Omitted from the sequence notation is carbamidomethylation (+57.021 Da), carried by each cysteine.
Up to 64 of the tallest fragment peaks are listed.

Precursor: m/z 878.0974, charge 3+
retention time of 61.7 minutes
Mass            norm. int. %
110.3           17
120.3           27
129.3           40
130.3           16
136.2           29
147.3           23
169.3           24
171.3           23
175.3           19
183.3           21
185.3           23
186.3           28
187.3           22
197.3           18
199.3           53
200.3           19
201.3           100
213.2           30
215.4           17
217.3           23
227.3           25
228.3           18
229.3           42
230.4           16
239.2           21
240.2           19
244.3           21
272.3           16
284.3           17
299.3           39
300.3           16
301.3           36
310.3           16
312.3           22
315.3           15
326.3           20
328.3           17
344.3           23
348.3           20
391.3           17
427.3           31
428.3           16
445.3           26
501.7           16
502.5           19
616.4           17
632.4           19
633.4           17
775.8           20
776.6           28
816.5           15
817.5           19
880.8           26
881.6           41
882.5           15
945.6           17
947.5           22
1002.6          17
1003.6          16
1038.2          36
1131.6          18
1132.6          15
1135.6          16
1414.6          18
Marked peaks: y1 = 147.3; y5 = 632.4; y7 = 816.5; y9 = 1135.6; y16^2 = 1002.6; y17^2 = 1038.2; b2 = 229.3; b3 = 344.3; b4 = 445.3; y1-H2O = 129.3; b3-H2O = 326.3; b4-H2O = 427.3; a2 = 201.3; y8 or y15^2 = 945.6; imm H = 110.3; imm Y = 136.2
Top hit: DLDTIANEPLHYDW[Trp->Kynurenin]EALRESIK
Confidence in the match: 80%
Next best: -
Measured neutral mass: 2631.270 Da

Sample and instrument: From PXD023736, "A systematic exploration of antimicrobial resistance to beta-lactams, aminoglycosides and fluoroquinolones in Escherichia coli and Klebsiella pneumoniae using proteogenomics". Material from Escherichia coli was analysed. Sample conditions: material: cell pellet; medium: Mueller-Hinton II broth; time: overnight culture. Proteins were subjected to digestion with trypsin. Fragment spectra were generated by HCD and measured on Orbitrap Fusion Lumos. Expect fragment mass errors of up to 0.5 m/z.